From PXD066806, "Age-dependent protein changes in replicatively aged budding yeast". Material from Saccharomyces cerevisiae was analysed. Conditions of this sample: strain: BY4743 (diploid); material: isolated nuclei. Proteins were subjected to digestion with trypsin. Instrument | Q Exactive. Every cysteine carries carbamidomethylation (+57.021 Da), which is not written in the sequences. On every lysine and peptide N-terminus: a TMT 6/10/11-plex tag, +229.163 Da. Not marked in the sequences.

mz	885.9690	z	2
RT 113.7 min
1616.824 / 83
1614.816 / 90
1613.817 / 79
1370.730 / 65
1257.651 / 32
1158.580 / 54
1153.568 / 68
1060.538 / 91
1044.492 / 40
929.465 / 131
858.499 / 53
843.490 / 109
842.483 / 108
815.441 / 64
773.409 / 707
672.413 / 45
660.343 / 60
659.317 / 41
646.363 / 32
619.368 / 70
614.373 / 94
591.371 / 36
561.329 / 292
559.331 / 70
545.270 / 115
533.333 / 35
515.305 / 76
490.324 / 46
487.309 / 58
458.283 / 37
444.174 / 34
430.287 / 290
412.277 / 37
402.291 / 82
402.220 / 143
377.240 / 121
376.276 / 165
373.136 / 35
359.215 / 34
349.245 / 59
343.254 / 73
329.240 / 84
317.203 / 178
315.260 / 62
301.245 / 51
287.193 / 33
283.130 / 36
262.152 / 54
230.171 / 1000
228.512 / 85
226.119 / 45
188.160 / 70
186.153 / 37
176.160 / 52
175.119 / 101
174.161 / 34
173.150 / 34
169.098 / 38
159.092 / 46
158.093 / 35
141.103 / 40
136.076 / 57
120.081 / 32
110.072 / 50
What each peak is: y1-NH3 (158.093); y1 (175.119); intact tag (230.171); b1 (287.193); b2 (402.220); a3 (487.309); b3 (515.305); b4 (614.373); b6 (842.483); b6 iso1 (843.490); y10 (929.465); y11 (1044.492)
Candidates, best first: {"GDLVLDVGCGVGGPAR": "very likely, 90%"}
Mods: only the fixed ones | Molecular formula: C72[13C]4H128N21[15N]O24S | Theoretical neutral mass: 1769.9297 Da | Explained intensity: 31% | From protein: Sterol 24-C-methyltransferase ERG6 (ERG6, P25087) | Protein's organism: Saccharomyces cerevisiae | Precursor neutral mass: 1769.923 Da | Order taken from the database: V7-A15